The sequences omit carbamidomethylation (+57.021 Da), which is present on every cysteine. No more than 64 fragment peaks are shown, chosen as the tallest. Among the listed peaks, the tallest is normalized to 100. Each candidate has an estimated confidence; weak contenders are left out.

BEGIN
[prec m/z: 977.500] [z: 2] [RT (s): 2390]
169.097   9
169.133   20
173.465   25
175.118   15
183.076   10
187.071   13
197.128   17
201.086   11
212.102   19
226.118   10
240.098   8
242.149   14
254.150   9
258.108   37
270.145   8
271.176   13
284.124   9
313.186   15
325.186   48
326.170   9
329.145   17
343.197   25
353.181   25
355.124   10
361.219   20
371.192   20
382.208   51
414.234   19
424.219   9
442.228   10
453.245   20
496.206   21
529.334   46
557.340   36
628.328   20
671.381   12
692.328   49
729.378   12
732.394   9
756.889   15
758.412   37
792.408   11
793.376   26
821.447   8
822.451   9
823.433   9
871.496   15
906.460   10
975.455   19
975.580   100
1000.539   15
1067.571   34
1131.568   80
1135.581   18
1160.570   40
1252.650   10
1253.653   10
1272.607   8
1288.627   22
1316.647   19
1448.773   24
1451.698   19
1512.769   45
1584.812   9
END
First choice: EAGIAPVGQPQITPVSM(+15.99)DK
Reliability: 99%
PTMs: oxidation on M17
Elemental formula: C84H140N22O29S
Monoisotopic mass: 1952.9877 Da
Intensity explained: 52%
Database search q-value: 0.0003
Neutral mass: 1952.985 Da
Stretches of unproven order: E1-A2, P6-V7, G8-Q9, P10-Q11, P14-V15, S16-K19
Peaks accounted for:
- 183.076: b2-H2O
- 201.086: b2
- 240.098: b3-H2O
- 242.149: int AGI
- 254.150: int PVG
- 258.108: b3
- 313.186: int AGIA
- 325.186: int APVG
- 343.197: a4
- 353.181: b4-H2O
- 371.192: b4
- 382.208: int PVGQ
- 414.234: a5
- 424.219: b5-H2O
- 442.228: b5
- 496.206: y4
- 628.328: y6-CH4SO
- 692.328: y6
- 729.378: y7-CH4SO
- 756.889: y14^2
- 792.408: y15^2
- 793.376: y7
- 823.433: b9
- 906.460: y8
- 1067.571: y10-CH4SO
- 1131.568: y10
- 1252.650: y12-CH4SO
- 1253.653: y12-CH4SO iso1
- 1316.647: y12
- 1448.773: y14-CH4SO
- 1512.769: y14
Further peaks fit a co-eluting peptide: EDAGEYQCEISNPVSVR, 2+, precursor 976.94. Ions: y1 175.118, y3 361.219, y5 557.340, y6 671.381, y7 758.412, y8 871.496, y9 1000.539, y10 1160.570, y11 1288.627, y12 1451.698

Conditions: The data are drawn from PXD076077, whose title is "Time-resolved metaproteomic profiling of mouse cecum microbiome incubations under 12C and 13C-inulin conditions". Protease used: trypsin. Mass spectrometer: Orbitrap Fusion. Fragmentation method: HCD.